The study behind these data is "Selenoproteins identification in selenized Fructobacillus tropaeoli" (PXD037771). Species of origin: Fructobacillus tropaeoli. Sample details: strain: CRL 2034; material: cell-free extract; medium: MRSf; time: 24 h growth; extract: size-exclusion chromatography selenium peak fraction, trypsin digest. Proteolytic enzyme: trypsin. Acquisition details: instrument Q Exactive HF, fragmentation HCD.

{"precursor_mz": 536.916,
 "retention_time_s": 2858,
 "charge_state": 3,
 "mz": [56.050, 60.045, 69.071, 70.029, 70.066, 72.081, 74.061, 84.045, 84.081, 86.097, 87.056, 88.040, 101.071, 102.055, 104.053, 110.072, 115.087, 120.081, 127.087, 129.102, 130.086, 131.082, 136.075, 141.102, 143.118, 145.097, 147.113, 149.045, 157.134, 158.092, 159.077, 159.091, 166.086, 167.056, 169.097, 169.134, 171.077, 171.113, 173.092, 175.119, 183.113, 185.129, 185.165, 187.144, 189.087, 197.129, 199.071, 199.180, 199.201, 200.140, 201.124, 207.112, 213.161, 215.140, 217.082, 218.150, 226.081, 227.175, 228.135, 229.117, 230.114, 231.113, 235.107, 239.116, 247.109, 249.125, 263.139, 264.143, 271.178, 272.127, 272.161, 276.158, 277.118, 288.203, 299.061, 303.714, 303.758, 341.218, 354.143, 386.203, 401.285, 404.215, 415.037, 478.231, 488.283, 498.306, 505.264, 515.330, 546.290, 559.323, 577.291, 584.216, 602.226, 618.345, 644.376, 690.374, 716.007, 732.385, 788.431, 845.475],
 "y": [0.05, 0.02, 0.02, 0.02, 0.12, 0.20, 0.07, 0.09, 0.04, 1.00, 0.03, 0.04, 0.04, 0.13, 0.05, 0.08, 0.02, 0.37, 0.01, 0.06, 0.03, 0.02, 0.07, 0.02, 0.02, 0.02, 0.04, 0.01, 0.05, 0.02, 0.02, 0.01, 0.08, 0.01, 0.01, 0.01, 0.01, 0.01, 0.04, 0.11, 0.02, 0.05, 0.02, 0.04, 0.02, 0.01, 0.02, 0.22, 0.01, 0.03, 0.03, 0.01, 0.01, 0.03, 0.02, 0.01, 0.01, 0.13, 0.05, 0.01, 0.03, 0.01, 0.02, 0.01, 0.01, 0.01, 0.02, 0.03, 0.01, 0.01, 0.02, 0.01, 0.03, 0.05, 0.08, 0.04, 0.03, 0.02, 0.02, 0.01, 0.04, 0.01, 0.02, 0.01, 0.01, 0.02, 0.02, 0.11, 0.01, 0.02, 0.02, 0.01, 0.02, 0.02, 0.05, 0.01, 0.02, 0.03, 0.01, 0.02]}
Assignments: 175.119 y1, 288.203 y2, 401.285 y3, 515.330 y4, 644.376 y5, 217.082 b2, 354.143 b3, 602.226 b5, 158.092 y1-NH3, 271.178 y2-NH3, 498.306 y4-NH3, 199.071 b2-H2O, 584.216 b5-H2O, 88.040 a1, 189.087 a2, 200.140 int NL-CO, 228.135 int NL, 239.116 int TH, 249.125 int FE-CO, 277.118 int FE, 341.218 int NLI, 74.061 imm. T, 84.045 imm. E-H2O, 86.097 imm. L/I, 87.056 imm. N, 102.055 imm. E, 104.053 imm. M, 110.072 imm. H, 120.081 imm. F
Assignment: DTHTM[Oxidation]TDFENLIR (high)
Modifications: oxidation on M5; Theoretical neutral mass: 1607.7250 Da; Matched intensity: 52%; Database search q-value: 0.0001; Protein's organism: Fructobacillus tropaeoli
Probably co-isolated: ILINLTQEK, 2+, precursor 536.32. Ions: 147.113 y1, 227.175 b2, 276.158 y2, 404.215 y3, 505.264 y4, 618.345 y5, 732.385 y6, 845.475 y7